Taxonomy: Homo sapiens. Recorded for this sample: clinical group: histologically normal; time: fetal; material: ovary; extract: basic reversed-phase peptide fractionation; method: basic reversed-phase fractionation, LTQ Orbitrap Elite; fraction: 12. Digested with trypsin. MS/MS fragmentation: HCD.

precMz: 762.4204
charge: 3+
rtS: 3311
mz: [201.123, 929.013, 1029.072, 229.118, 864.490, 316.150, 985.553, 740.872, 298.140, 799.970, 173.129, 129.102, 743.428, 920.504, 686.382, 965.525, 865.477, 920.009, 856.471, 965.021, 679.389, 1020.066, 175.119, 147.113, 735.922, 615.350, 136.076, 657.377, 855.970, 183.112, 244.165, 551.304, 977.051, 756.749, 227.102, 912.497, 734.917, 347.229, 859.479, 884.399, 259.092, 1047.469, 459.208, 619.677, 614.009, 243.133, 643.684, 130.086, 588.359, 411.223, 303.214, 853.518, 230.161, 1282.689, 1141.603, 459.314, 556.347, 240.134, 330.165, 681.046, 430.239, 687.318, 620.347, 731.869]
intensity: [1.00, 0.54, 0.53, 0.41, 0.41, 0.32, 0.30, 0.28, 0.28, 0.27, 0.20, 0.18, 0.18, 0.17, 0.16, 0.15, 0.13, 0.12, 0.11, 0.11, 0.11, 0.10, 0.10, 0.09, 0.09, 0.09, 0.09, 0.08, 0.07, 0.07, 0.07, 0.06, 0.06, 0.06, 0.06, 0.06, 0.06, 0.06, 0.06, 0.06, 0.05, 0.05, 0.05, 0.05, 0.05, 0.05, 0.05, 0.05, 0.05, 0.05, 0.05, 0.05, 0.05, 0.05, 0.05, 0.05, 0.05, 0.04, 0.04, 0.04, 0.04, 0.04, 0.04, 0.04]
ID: DLSLEEIQKKLEAAEERRK (prob. 99%)
Theoretical neutral mass: 2284.2387 Da | Cleavages seen: 13 of 18 | Order not fixed by the main ion series: D1-L2, Q8-K9, L11-E12, A13-E15
Explained peaks: 129.102 is y1-H2O | 130.086 is y1-NH3 | 147.113 is y1 | 201.123 is a2 | 229.118 is b2 | 230.161 is y3²⁺ | 243.133 is internal-LE | 259.092 is internal-EE | 298.140 is b3-H2O | 303.214 is y2 | 316.150 is b3 | 330.165 is internal-SLE | 411.223 is b4-H2O | 430.239 is y7²⁺ | 459.208 is internal-SLEE | 459.314 is y3 | 551.304 is y9²⁺ | 588.359 is y4 | 615.350 is y10²⁺ | 686.382 is y17³⁺ | 687.318 is b6 | 734.917 is y12-NH3²⁺ | 743.428 is y12²⁺ | 756.749 is precursor-NH3³⁺ | 799.970 is y13²⁺ | 855.970 is y14-NH3²⁺ | 856.471 is y14-NH3²⁺+i | 859.479 is y7 | 864.490 is y14²⁺ | 920.009 is y15-H2O²⁺ | 920.504 is y15-NH3²⁺ | 929.013 is y15²⁺ | 985.553 is y16²⁺ | 1020.066 is y17-H2O²⁺ | 1029.072 is y17²⁺